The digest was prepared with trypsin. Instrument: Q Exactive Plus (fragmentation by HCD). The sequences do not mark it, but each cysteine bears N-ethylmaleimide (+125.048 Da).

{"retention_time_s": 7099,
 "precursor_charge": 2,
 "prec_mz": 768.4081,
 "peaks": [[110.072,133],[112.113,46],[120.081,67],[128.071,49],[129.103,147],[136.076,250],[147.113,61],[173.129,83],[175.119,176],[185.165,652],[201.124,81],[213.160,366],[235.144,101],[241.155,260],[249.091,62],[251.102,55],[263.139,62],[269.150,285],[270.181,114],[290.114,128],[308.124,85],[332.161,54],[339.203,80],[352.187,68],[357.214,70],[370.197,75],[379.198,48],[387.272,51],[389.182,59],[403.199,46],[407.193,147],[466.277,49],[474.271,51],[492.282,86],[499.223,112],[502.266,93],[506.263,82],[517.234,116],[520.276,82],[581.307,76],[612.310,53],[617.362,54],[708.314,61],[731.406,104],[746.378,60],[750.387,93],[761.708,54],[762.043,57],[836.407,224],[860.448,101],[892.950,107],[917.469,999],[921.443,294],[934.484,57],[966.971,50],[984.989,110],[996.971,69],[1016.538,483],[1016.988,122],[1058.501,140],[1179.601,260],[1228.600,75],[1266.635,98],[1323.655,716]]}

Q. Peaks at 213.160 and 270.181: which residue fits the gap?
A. Measured gap 57.021 versus residue mass 57.021: a match to glycine (G).

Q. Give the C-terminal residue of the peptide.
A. R = arginine.

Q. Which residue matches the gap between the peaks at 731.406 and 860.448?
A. Observed 129.042, residue mass 129.043, matched to glutamate (E).

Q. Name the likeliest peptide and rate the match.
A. VIGSYVGENTELVR, 99%

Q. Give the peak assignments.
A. y8 = 917.469, y12 = 1323.655, a2 = 185.165, y9 = 1016.538, b2 = 213.160, y10 = 1179.601, imm. Y = 136.076, y1 = 175.119, internal-GSYV = 407.193, internal-GSY-18 = 290.114, b3 = 270.181, y6 = 731.406, y7 = 860.448, internal-YV-28 = 235.144, y11 = 1266.635, b5-18 = 502.266, a5 = 492.282, internal-GSY = 308.124, b5 = 520.276, b4-18 = 339.203, b4 = 357.214, internal-YV = 263.139, internal-SY = 251.102, y5 = 617.362, y3 = 387.272